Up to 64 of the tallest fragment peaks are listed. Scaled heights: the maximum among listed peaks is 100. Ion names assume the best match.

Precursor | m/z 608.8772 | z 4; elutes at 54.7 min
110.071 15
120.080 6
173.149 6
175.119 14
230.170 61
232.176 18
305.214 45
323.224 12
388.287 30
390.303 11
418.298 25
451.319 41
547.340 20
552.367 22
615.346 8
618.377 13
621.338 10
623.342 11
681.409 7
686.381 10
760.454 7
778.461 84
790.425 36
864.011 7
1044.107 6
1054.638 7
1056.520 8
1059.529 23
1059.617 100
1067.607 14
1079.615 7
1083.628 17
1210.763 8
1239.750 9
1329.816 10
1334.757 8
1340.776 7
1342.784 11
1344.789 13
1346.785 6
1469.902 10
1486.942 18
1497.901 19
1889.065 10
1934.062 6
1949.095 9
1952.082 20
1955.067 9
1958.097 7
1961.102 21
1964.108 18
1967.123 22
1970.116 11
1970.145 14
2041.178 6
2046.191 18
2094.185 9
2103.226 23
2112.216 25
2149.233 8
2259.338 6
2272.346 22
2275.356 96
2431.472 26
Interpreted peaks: 451.319: y1 +K[+304.2071], 552.367: y2 +T, 681.409: y3 +E, 778.461: y4 +P, 1210.763: y5 +K[+304.2071], 418.298: b1 +[+304.2071]-L, 547.340: b2 +E, 618.377: b3 +A, 790.425: b5 +GD, 760.454: y4-H2O, 390.303: a1, 305.214: cleaved tag
Assignment: [+304.2071]-LEAGDK[+304.2071]K[+304.2071]PETK[+304.2071] 0.99
Modified residues: a TMTpro tag on the N-terminus, a TMTpro tag on K6, a TMTpro tag on K7 and a TMTpro tag on K11
Elemental formula: C84[13C]28H190N18[15N]8O31
Error: +0.2 ppm
Share of listed intensity explained: 26%
Bond coverage: 9 of 10
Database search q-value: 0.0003
Organism: Mus musculus
Observed mass: 2431.480 Da

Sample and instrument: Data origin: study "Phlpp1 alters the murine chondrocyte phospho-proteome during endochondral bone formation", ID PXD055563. Source species: Mus musculus. Experimental condition: material: chondrocytes; extract: total protein (unenriched); fraction: 10. Digestion was done with trypsin. The instrument was Orbitrap Fusion Lumos.